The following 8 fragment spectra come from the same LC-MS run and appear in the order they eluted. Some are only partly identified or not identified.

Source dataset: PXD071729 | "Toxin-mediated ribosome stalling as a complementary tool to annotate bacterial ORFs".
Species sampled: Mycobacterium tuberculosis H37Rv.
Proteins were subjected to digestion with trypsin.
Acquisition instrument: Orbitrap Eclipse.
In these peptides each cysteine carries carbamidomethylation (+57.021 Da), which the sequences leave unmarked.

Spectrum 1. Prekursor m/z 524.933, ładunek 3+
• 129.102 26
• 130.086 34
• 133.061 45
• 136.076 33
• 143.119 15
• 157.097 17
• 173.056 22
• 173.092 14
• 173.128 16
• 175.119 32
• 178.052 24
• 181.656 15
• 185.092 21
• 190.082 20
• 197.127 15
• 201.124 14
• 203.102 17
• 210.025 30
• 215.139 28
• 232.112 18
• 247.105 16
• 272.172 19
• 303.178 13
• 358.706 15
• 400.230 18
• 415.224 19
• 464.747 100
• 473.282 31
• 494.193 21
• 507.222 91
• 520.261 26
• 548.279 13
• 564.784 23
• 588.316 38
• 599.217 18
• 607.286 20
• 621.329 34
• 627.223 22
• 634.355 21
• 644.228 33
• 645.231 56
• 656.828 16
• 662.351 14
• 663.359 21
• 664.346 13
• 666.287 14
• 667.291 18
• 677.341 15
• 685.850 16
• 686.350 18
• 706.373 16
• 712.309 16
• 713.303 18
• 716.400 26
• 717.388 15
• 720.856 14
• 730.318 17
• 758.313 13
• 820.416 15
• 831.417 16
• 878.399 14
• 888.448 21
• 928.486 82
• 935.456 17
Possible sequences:
1) TTEIAEPDKDGGALR | 0.99
Annotated peaks:
• 129.102 26 <n/a>
• 130.086 34 <n/a>
• 133.061 45 <n/a>
• 136.076 33 <n/a>
• 143.119 15 <n/a>
• 157.097 17 <n/a>
• 173.056 22 <n/a>
• 173.092 14 <n/a>
• 173.128 16 <n/a>
• 175.119 32 <y1+>
• 178.052 24 <n/a>
• 181.656 15 <n/a>
• 185.092 21 <b2-H2O+>
• 190.082 20 <n/a>
• 197.127 15 <n/a>
• 201.124 14 <n/a>
• 203.102 17 <b2+>
• 210.025 30 <n/a>
• 215.139 28 <n/a>
• 232.112 18 <n/a>
• 247.105 16 <n/a>
• 272.172 19 <n/a>
• 303.178 13 <n/a>
• 358.706 15 <y7++>
• 400.230 18 <n/a>
• 415.224 19 <n/a>
• 464.747 100 <y9++>
• 473.282 31 <y5+>
• 494.193 21 <n/a>
• 507.222 91 <n/a>
• 520.261 26 <y10-H2O++>
• 548.279 13 <n/a>
• 564.784 23 <y11++>
• 588.316 38 <y6+>
• 599.217 18 <n/a>
• 607.286 20 <n/a>
• 621.329 34 <y12++>
• 627.223 22 <n/a>
• 634.355 21 <n/a>
• 644.228 33 <n/a>
• 645.231 56 <n/a>
• 656.828 16 <n/a>
• 662.351 14 <n/a>
• 663.359 21 <n/a>
• 664.346 13 <n/a>
• 666.287 14 <n/a>
• 667.291 18 <n/a>
• 677.341 15 <y13-NH3++>
• 685.850 16 <y13++>
• 686.350 18 <y13++ isotope>
• 706.373 16 <n/a>
• 712.309 16 <n/a>
• 713.303 18 <n/a>
• 716.400 26 <y7+>
• 717.388 15 <n/a>
• 720.856 14 <n/a>
• 730.318 17 <n/a>
• 758.313 13 <n/a>
• 820.416 15 <n/a>
• 831.417 16 <n/a>
• 878.399 14 <n/a>
• 888.448 21 <n/a>
• 928.486 82 <y9+>
• 935.456 17 <n/a>

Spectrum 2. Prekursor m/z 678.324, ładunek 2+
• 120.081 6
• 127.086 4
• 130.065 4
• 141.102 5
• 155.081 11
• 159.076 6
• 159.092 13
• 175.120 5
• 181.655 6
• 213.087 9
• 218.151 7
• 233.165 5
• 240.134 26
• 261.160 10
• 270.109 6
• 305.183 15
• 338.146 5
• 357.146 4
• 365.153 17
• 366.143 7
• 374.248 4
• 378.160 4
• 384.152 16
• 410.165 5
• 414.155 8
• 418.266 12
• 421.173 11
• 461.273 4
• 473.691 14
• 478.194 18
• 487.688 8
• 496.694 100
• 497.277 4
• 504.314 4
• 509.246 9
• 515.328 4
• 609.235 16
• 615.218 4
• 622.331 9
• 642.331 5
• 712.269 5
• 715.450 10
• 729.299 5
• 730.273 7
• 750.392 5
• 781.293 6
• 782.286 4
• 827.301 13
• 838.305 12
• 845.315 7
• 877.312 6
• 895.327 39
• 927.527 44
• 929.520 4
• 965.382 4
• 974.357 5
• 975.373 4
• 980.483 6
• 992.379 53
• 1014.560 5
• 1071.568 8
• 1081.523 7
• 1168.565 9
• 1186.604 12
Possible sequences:
1) WSTTEQLGYNR selected as M+1 | 0.90
Annotated peaks:
• 120.081 6 <n/a>
• 127.086 4 <n/a>
• 130.065 4 <n/a>
• 141.102 5 <n/a>
• 155.081 11 <n/a>
• 159.076 6 <n/a>
• 159.092 13 <imm(W)>
• 175.120 5 <y1+>
• 181.655 6 <n/a>
• 213.087 9 <n/a>
• 218.151 7 <n/a>
• 233.165 5 <n/a>
• 240.134 26 <n/a>
• 261.160 10 <n/a>
• 270.109 6 <n/a>
• 305.183 15 <n/a>
• 338.146 5 <n/a>
• 357.146 4 <n/a>
• 365.153 17 <n/a>
• 366.143 7 <n/a>
• 374.248 4 <n/a>
• 378.160 4 <n/a>
• 384.152 16 <n/a>
• 410.165 5 <n/a>
• 414.155 8 <n/a>
• 418.266 12 <n/a>
• 421.173 11 <n/a>
• 461.273 4 <n/a>
• 473.691 14 <n/a>
• 478.194 18 <n/a>
• 487.688 8 <n/a>
• 496.694 100 <n/a>
• 497.277 4 <n/a>
• 504.314 4 <n/a>
• 509.246 9 <y4+>
• 515.328 4 <n/a>
• 609.235 16 <n/a>
• 615.218 4 <n/a>
• 622.331 9 <y5+>
• 642.331 5 <n/a>
• 712.269 5 <n/a>
• 715.450 10 <n/a>
• 729.299 5 <n/a>
• 730.273 7 <n/a>
• 750.392 5 <y6+>
• 781.293 6 <n/a>
• 782.286 4 <n/a>
• 827.301 13 <n/a>
• 838.305 12 <n/a>
• 845.315 7 <n/a>
• 877.312 6 <n/a>
• 895.327 39 <n/a>
• 927.527 44 <n/a>
• 929.520 4 <n/a>
• 965.382 4 <n/a>
• 974.357 5 <n/a>
• 975.373 4 <n/a>
• 980.483 6 <y8+>
• 992.379 53 <n/a>
• 1014.560 5 <n/a>
• 1071.568 8 <n/a>
• 1081.523 7 <y9+>
• 1168.565 9 <y10+>
• 1186.604 12 <n/a>

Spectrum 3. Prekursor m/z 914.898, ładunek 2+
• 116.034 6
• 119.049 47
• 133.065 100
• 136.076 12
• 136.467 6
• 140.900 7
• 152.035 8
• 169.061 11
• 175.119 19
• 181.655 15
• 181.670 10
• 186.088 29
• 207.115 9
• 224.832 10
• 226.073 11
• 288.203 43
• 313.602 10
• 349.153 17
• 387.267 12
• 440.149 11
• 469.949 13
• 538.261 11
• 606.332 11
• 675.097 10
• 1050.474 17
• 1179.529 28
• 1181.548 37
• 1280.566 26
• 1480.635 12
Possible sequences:
1) GQYAETEEEADQW(diox)LK | 0.35
2) something else | 0.65
Annotated peaks:
• 116.034 6 <n/a>
• 119.049 47 <n/a>
• 133.065 100 <n/a>
• 136.076 12 <imm(Y)>
• 136.467 6 <n/a>
• 140.900 7 <n/a>
• 152.035 8 <n/a>
• 169.061 11 <b2-NH3+>
• 175.119 19 <n/a>
• 181.655 15 <n/a>
• 181.670 10 <n/a>
• 186.088 29 <b2+>
• 207.115 9 <n/a>
• 224.832 10 <n/a>
• 226.073 11 <n/a>
• 288.203 43 <n/a>
• 313.602 10 <n/a>
• 349.153 17 <b3+>
• 387.267 12 <n/a>
• 440.149 11 <n/a>
• 469.949 13 <n/a>
• 538.261 11 <n/a>
• 606.332 11 <y4+>
• 675.097 10 <n/a>
• 1050.474 17 <y8+>
• 1179.529 28 <y9+>
• 1181.548 37 <n/a>
• 1280.566 26 <y10+>
• 1480.635 12 <y12+>

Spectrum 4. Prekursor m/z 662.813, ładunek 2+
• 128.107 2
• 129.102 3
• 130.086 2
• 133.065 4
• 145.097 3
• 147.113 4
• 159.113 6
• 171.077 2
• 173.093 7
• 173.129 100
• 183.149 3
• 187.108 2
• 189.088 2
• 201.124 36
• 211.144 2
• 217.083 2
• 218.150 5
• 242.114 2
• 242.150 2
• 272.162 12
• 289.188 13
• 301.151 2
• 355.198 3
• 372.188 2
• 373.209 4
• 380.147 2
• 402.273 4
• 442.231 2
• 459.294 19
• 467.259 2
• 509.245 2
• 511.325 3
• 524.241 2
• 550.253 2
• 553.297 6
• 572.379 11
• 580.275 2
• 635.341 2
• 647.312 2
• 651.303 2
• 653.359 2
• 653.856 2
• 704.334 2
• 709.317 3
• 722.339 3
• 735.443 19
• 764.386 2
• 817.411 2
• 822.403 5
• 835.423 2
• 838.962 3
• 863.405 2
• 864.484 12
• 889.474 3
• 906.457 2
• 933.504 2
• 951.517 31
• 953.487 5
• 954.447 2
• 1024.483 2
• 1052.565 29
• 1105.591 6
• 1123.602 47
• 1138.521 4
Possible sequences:
1) SVNAMLEAGW(kyn)DK | 0.40
2) something else | 0.60
Annotated peaks:
• 128.107 2 <n/a>
• 129.102 3 <y1-H2O+>
• 130.086 2 <y1-NH3+>
• 133.065 4 <n/a>
• 145.097 3 <n/a>
• 147.113 4 <y1+>
• 159.113 6 <a2+>
• 171.077 2 <n/a>
• 173.093 7 <n/a>
• 173.129 100 <n/a>
• 183.149 3 <n/a>
• 187.108 2 <b2+>
• 189.088 2 <n/a>
• 201.124 36 <n/a>
• 211.144 2 <n/a>
• 217.083 2 <n/a>
• 218.150 5 <n/a>
• 242.114 2 <n/a>
• 242.150 2 <n/a>
• 272.162 12 <n/a>
• 289.188 13 <n/a>
• 301.151 2 <b3+>
• 355.198 3 <n/a>
• 372.188 2 <b4+>
• 373.209 4 <n/a>
• 380.147 2 <n/a>
• 402.273 4 <n/a>
• 442.231 2 <n/a>
• 459.294 19 <n/a>
• 467.259 2 <n/a>
• 509.245 2 <n/a>
• 511.325 3 <n/a>
• 524.241 2 <n/a>
• 550.253 2 <n/a>
• 553.297 6 <n/a>
• 572.379 11 <n/a>
• 580.275 2 <y5+>
• 635.341 2 <n/a>
• 647.312 2 <n/a>
• 651.303 2 <n/a>
• 653.359 2 <n/a>
• 653.856 2 <n/a>
• 704.334 2 <n/a>
• 709.317 3 <y6+>
• 722.339 3 <n/a>
• 735.443 19 <n/a>
• 764.386 2 <n/a>
• 817.411 2 <n/a>
• 822.403 5 <y7+>
• 835.423 2 <n/a>
• 838.962 3 <n/a>
• 863.405 2 <n/a>
• 864.484 12 <n/a>
• 889.474 3 <n/a>
• 906.457 2 <n/a>
• 933.504 2 <n/a>
• 951.517 31 <n/a>
• 953.487 5 <n/a>
• 954.447 2 <n/a>
• 1024.483 2 <y9+>
• 1052.565 29 <n/a>
• 1105.591 6 <n/a>
• 1123.602 47 <n/a>
• 1138.521 4 <y10+>

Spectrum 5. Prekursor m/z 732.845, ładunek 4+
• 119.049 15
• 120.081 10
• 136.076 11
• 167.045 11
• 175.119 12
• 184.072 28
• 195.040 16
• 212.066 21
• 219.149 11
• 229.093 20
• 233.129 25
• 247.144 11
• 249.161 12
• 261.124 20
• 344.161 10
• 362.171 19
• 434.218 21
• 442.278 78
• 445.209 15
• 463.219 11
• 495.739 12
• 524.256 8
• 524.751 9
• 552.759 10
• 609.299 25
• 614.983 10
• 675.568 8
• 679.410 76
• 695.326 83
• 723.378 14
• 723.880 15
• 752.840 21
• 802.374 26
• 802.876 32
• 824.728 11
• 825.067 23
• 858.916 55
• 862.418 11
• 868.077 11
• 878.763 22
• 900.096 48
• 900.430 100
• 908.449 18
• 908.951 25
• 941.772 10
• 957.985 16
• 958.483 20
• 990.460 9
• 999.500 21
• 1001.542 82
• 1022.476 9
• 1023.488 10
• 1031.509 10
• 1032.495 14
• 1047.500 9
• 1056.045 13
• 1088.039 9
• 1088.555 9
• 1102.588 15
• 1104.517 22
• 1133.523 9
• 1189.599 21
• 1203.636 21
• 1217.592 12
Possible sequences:
1) NNPECHLM(ox)VVLVDERPEEVTDMQR selected as M+2 | 0.99
Annotated peaks:
• 119.049 15 <n/a>
• 120.081 10 <n/a>
• 136.076 11 <n/a>
• 167.045 11 <n/a>
• 175.119 12 <y1+>
• 184.072 28 <n/a>
• 195.040 16 <n/a>
• 212.066 21 <b2-NH3+>
• 219.149 11 <n/a>
• 229.093 20 <b2+>
• 233.129 25 <n/a>
• 247.144 11 <n/a>
• 249.161 12 <n/a>
• 261.124 20 <n/a>
• 344.161 10 <n/a>
• 362.171 19 <n/a>
• 434.218 21 <y3+>
• 442.278 78 <n/a>
• 445.209 15 <n/a>
• 463.219 11 <n/a>
• 495.739 12 <n/a>
• 524.256 8 <n/a>
• 524.751 9 <n/a>
• 552.759 10 <y9++>
• 609.299 25 <n/a>
• 614.983 10 <n/a>
• 675.568 8 <n/a>
• 679.410 76 <n/a>
• 695.326 83 <y11++>
• 723.378 14 <n/a>
• 723.880 15 <n/a>
• 752.840 21 <y12++>
• 802.374 26 <y13++>
• 802.876 32 <y13++ isotope>
• 824.728 11 <y20+++>
• 825.067 23 <y20+++ isotope>
• 858.916 55 <y14++>
• 862.418 11 <n/a>
• 868.077 11 <n/a>
• 878.763 22 <n/a>
• 900.096 48 <y22+++>
• 900.430 100 <y22+++ isotope>
• 908.449 18 <y15++>
• 908.951 25 <y15++ isotope>
• 941.772 10 <n/a>
• 957.985 16 <y16++>
• 958.483 20 <y16++ isotope>
• 990.460 9 <n/a>
• 999.500 21 <y17-CH4SO++>
• 1001.542 82 <n/a>
• 1022.476 9 <n/a>
• 1023.488 10 <n/a>
• 1031.509 10 <y17++>
• 1032.495 14 <n/a>
• 1047.500 9 <n/a>
• 1056.045 13 <y18-CH4SO++>
• 1088.039 9 <y18++>
• 1088.555 9 <n/a>
• 1102.588 15 <n/a>
• 1104.517 22 <n/a>
• 1133.523 9 <n/a>
• 1189.599 21 <n/a>
• 1203.636 21 <n/a>
• 1217.592 12 <n/a>

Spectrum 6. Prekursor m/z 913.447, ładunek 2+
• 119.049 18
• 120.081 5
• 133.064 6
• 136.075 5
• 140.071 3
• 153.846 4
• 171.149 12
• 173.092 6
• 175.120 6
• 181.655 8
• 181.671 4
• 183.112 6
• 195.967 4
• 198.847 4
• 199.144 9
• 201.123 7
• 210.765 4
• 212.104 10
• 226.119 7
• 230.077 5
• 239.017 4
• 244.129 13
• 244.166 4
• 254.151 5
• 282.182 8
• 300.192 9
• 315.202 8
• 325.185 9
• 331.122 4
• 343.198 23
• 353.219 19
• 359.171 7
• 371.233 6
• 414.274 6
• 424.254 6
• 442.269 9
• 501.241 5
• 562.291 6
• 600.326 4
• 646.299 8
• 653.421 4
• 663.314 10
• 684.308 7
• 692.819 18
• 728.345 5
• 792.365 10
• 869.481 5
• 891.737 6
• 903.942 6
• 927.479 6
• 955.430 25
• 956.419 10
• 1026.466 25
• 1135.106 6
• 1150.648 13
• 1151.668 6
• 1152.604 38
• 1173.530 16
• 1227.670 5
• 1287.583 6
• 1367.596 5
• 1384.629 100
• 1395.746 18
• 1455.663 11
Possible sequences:
1) VVTAAPNFAYEW(diox)AAQR | 0.85
2) something else | 0.15
Annotated peaks:
• 119.049 18 <n/a>
• 120.081 5 <imm(F)>
• 133.064 6 <n/a>
• 136.075 5 <imm(Y)>
• 140.071 3 <n/a>
• 153.846 4 <n/a>
• 171.149 12 <a2+>
• 173.092 6 <TA internal>
• 175.120 6 <y1+>
• 181.655 8 <n/a>
• 181.671 4 <n/a>
• 183.112 6 <VT-H2O internal>
• 195.967 4 <n/a>
• 198.847 4 <n/a>
• 199.144 9 <b2+>
• 201.123 7 <VT internal>
• 210.765 4 <n/a>
• 212.104 10 <PN internal>
• 226.119 7 <TAA-H2O internal>
• 230.077 5 <n/a>
• 239.017 4 <n/a>
• 244.129 13 <TAA internal>
• 244.166 4 <n/a>
• 254.151 5 <n/a>
• 282.182 8 <b3-H2O+>
• 300.192 9 <b3+>
• 315.202 8 <n/a>
• 325.185 9 <n/a>
• 331.122 4 <n/a>
• 343.198 23 <VTAA internal>
• 353.219 19 <b4-H2O+>
• 359.171 7 <PNF internal>
• 371.233 6 <b4+>
• 414.274 6 <a5+>
• 424.254 6 <b5-H2O+>
• 442.269 9 <b5+>
• 501.241 5 <n/a>
• 562.291 6 <n/a>
• 600.326 4 <n/a>
• 646.299 8 <y5-NH3+>
• 653.421 4 <n/a>
• 663.314 10 <y5+>
• 684.308 7 <y11-NH3++>
• 692.819 18 <y11++>
• 728.345 5 <y12++>
• 792.365 10 <y6+>
• 869.481 5 <n/a>
• 891.737 6 <n/a>
• 903.942 6 <n/a>
• 927.479 6 <n/a>
• 955.430 25 <y7+>
• 956.419 10 <n/a>
• 1026.466 25 <y8+>
• 1135.106 6 <n/a>
• 1150.648 13 <n/a>
• 1151.668 6 <n/a>
• 1152.604 38 <n/a>
• 1173.530 16 <y9+>
• 1227.670 5 <n/a>
• 1287.583 6 <y10+>
• 1367.596 5 <y11-NH3+>
• 1384.629 100 <y11+>
• 1395.746 18 <n/a>
• 1455.663 11 <y12+>

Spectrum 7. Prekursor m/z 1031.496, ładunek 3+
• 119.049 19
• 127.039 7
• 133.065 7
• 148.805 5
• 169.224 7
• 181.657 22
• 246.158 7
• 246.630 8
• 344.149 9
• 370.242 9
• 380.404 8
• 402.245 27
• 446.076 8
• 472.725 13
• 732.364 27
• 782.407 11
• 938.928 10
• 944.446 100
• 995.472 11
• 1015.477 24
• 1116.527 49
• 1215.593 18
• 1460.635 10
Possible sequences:
1) AGLGVAM(ox)GNAHPDALAVADEVTAPNSEDGVAR selected as M+1 | 0.60
2) something else | 0.40
Annotated peaks:
• 119.049 19 <n/a>
• 127.039 7 <n/a>
• 133.065 7 <n/a>
• 148.805 5 <n/a>
• 169.224 7 <n/a>
• 181.657 22 <n/a>
• 246.158 7 <y2+>
• 246.630 8 <n/a>
• 344.149 9 <n/a>
• 370.242 9 <n/a>
• 380.404 8 <n/a>
• 402.245 27 <y4+>
• 446.076 8 <n/a>
• 472.725 13 <y9++>
• 732.364 27 <n/a>
• 782.407 11 <n/a>
• 938.928 10 <n/a>
• 944.446 100 <y9+>
• 995.472 11 <b11+>
• 1015.477 24 <y10+>
• 1116.527 49 <y11+>
• 1215.593 18 <y12+>
• 1460.635 10 <n/a>

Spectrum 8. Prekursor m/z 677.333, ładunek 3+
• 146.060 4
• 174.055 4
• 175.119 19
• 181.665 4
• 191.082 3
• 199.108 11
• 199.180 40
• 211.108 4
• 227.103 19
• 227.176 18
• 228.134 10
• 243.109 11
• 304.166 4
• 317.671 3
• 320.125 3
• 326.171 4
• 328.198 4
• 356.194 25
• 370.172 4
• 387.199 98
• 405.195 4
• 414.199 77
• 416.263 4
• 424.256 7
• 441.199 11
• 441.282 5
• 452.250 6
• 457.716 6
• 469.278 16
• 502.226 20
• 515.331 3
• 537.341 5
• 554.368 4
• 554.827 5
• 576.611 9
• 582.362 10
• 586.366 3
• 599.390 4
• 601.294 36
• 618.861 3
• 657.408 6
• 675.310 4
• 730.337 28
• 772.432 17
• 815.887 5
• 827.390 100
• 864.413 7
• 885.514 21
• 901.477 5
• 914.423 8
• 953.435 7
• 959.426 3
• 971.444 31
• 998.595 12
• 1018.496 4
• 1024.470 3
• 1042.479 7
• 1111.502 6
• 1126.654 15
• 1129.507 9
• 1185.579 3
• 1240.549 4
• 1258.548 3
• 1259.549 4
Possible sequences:
1) LLGGQLW(kyn)ESAGSPEVDPDR | 0.90
Annotated peaks:
• 146.060 4 <n/a>
• 174.055 4 <n/a>
• 175.119 19 <y1+>
• 181.665 4 <n/a>
• 191.082 3 <n/a>
• 199.108 11 <PE-CO internal>
• 199.180 40 <a2+>
• 211.108 4 <n/a>
• 227.103 19 <PE internal>
• 227.176 18 <b2+>
• 228.134 10 <LGG internal>
• 243.109 11 <GGQ internal>
• 304.166 4 <LW(kyn) internal>
• 317.671 3 <n/a>
• 320.125 3 <W(kyn)E internal>
• 326.171 4 <PEV internal>
• 328.198 4 <n/a>
• 356.194 25 <LGGQ internal>
• 370.172 4 <y3-NH3+>
• 387.199 98 <y3+>
• 405.195 4 <y7-H2O++>
• 414.199 77 <y7++>
• 416.263 4 <n/a>
• 424.256 7 <n/a>
• 441.199 11 <PEVD internal>
• 441.282 5 <a5+>
• 452.250 6 <b5-NH3+>
• 457.716 6 <y8++>
• 469.278 16 <b5+>
• 502.226 20 <y4+>
• 515.331 3 <n/a>
• 537.341 5 <n/a>
• 554.368 4 <a6+>
• 554.827 5 <n/a>
• 576.611 9 <n/a>
• 582.362 10 <b6+>
• 586.366 3 <n/a>
• 599.390 4 <n/a>
• 601.294 36 <y5+>
• 618.861 3 <n/a>
• 657.408 6 <n/a>
• 675.310 4 <n/a>
• 730.337 28 <y6+>
• 772.432 17 <b7+>
• 815.887 5 <n/a>
• 827.390 100 <y7+>
• 864.413 7 <n/a>
• 885.514 21 <n/a>
• 901.477 5 <b8+>
• 914.423 8 <y8+>
• 953.435 7 <y9-H2O+>
• 959.426 3 <n/a>
• 971.444 31 <y9+>
• 998.595 12 <n/a>
• 1018.496 4 <n/a>
• 1024.470 3 <y10-H2O+>
• 1042.479 7 <y10+>
• 1111.502 6 <y11-H2O+>
• 1126.654 15 <n/a>
• 1129.507 9 <y11+>
• 1185.579 3 <n/a>
• 1240.549 4 <y12-H2O+>
• 1258.548 3 <y12+>
• 1259.549 4 <y12+ isotope>